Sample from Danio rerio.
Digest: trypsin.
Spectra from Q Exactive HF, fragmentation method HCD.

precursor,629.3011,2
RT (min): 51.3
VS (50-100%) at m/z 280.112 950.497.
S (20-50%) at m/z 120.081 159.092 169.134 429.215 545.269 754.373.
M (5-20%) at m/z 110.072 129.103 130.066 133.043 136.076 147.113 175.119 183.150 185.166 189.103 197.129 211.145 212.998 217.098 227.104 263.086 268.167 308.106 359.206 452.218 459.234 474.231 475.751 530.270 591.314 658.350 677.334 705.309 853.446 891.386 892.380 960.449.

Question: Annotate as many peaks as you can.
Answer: 120.081 immonium F | 133.043 a1 | 136.076 immonium Y | 169.134 int. PV-CO | 175.119 y1 | 197.129 int. PV | 280.112 a2 | 308.106 b2 | 475.751 y8(2+) | 591.314 y5 | 754.373 y6 | 853.446 y7 | 950.497 y8

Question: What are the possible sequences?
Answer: C[Carbamidomethyl]FPVYSEISR
Confidence: firm

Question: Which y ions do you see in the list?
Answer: y1, y5, y6, y7 and y8.

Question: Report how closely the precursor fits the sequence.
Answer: Expected m/z 629.3003; deviation +1.3 ppm.